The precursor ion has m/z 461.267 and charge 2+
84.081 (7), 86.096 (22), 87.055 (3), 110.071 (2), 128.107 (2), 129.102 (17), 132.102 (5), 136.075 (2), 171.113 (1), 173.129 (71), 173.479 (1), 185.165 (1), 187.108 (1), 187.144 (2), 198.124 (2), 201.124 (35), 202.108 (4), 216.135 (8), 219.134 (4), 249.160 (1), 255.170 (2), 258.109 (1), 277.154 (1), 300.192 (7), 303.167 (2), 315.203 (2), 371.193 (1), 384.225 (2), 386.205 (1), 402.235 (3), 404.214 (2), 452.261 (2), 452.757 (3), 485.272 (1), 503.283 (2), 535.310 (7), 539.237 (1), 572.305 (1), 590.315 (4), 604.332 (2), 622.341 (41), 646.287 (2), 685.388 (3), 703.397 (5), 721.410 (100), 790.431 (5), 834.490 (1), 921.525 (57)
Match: SLVSKSTSL
Est. probability: 0.98
Alternative assignments: -
Modified residues: none | Formula: C39H72N10O15 | Intensity explained: 88% | Protein's organism: Homo sapiens
Ions assigned: immonium K-17 84.081, immonium L/I 86.096, y1 132.102, a2 173.129, int(VS) 187.108, int(SK-18) 198.124, b2 201.124, int(SK) 216.135, y2 219.134, b5-18^2 249.160, b3 300.192, int(SKS) 303.167, int(VSK) 315.203, int(VSKS) 402.235, int(SKST) 404.214, parent-18^2 452.261, parent-17^2 452.757, y5 535.310, y6-18 604.332, y6 622.341, b7-18 685.388, b7 703.397, y7 721.410, b8 790.431, y8 834.490, parent 921.525

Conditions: Sampled organism(s): Homo sapiens. Conditions of this sample: run type: fraction series; strain: SK-N-MC expressing HLA-A*02:01; material: cells; health: Ewing sarcoma; treatment: untreated; extract: HLA class I peptides (bb7.2 immunoprecipitation); fraction: 5. The peptides were measured without protease digestion. Instrument for these spectra: Orbitrap Fusion.